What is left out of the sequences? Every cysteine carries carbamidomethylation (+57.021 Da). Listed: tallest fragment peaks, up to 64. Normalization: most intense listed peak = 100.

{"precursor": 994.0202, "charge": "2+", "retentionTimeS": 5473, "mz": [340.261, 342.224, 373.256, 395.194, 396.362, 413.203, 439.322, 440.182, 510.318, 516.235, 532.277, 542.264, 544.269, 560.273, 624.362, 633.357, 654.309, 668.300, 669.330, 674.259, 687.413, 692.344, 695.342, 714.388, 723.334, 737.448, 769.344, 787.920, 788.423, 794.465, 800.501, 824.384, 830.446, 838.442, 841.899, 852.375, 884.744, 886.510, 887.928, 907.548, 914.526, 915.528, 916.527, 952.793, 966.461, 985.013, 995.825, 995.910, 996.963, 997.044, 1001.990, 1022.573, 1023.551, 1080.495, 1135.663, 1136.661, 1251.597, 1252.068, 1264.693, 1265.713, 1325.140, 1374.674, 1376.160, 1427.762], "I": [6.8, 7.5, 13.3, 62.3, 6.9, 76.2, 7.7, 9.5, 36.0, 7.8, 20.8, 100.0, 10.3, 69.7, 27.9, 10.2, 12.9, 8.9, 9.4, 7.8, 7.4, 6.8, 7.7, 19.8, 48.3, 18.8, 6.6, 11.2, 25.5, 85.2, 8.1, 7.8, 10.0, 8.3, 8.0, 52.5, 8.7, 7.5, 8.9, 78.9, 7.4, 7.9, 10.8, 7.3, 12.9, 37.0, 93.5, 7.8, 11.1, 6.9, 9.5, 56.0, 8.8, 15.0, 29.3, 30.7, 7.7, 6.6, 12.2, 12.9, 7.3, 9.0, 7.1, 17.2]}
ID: [Gln->pyro-Glu]-QSLTFYELDLGLNHVVR
Chance of being right: 99%
PTMs: cyclisation to pyroglutamate on the N-terminus | Monoisotopic mass: 1986.0211 Da | Error: +2.4 ppm | Neutral mass: 1986.026 Da | Order taken from the database: Q1-L3, V15-R17
Assignments: 373.256: y3; 510.318: y4; 624.362: y5; 737.448: y6; 794.465: y7; 907.548: y8; 1022.573: y9; 1135.663: y10; 1264.693: y11; 1427.762: y12; 714.388: y12(2+); 787.920: y13(2+); 838.442: y14(2+); 413.203: b4; 560.273: b5; 723.334: b6; 852.375: b7; 1080.495: b9; 395.194: b4-18; 542.264: b5-18; 532.277: a5; 695.342: a6; 824.384: a7; 985.013: precursor-18(2+); 440.182: internal FYE; 1136.661: y10+i

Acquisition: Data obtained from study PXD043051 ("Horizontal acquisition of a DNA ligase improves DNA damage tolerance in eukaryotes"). Species of origin: Adineta vaga. The sample: material: whole animal soluble protein extract. The protein sample was treated with trypsin for digestion. The measurements were made on timsTOF Pro.